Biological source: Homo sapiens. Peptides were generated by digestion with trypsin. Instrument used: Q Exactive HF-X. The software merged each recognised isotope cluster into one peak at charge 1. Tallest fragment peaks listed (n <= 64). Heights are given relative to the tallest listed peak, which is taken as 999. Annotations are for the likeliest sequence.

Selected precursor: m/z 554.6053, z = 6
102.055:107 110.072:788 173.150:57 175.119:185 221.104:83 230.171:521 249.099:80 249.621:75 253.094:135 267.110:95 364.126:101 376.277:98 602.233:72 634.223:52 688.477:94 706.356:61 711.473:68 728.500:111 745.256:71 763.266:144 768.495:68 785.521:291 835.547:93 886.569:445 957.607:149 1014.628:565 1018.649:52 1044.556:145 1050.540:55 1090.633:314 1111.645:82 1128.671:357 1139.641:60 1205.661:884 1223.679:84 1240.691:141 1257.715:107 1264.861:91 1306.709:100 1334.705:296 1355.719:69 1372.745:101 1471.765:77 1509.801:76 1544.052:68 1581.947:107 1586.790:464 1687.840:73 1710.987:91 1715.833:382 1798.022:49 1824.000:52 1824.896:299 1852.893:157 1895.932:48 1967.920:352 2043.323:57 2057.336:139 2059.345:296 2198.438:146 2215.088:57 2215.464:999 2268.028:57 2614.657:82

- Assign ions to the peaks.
  175.119 is y1; 728.500 is y4; 785.521 is y5; 886.569 is y6; 957.607 is y7; 1014.628 is y8; 1128.671 is y9; 1257.715 is y10; 1372.745 is y11; 1509.801 is y12; 688.477 is b2; 835.547 is b3; 711.473 is y4-NH3; 768.495 is y5-NH3; 1111.645 is y9-NH3; 1240.691 is y10-NH3; 1355.719 is y11-NH3; 1090.633 is b6-H3PO4; 1205.661 is b7-H3PO4; 1334.705 is b8-H3PO4; 1471.765 is b9-H3PO4; 1586.790 is b10-H3PO4; 1715.833 is b11-H3PO4; 1852.893 is b12-H3PO4; 1967.920 is b13-H3PO4; 2268.028 is b16-H3PO4; 249.099 is int(EH-H2O); 253.094 is int(HD); 267.110 is int(EH); 102.055 is imm(E); 110.072 is imm(H); 230.171 is intact tag

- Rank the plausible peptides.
  [+229.1629]-TK[+229.1629]FAS[+79.9663]DDEHDEHDENGATGPVK[+229.1629]R, probable

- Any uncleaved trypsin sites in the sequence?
  2 altogether: after K2 and K22.